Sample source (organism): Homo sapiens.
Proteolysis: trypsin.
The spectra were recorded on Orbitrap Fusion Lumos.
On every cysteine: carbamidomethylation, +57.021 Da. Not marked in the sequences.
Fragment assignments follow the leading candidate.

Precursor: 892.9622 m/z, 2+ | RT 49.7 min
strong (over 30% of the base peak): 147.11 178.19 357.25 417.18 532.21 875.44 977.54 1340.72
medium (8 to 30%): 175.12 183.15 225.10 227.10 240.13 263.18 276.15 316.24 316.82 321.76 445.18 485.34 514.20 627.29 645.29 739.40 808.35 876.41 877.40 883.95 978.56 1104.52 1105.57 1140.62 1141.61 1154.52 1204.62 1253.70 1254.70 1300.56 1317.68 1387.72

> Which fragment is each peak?
y1 +K	147.11
y3 +PL	357.25
y4 +K	485.34
y8	977.54
y9 +Y	1140.62
y10 +L	1253.70
y11 +S	1340.72
y12^2 +H	739.40
b4	445.18
b5 +S	532.21
b6 +L	645.29
b7 +Y	808.35
b11	1300.56
b5-18	514.20
b6-18	627.29
a4	417.18
p-18^2	883.95
int HS	225.10
y10+i	1254.70

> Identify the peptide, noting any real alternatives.
GSYHSLYYSIEKPLK (confidence 0.99)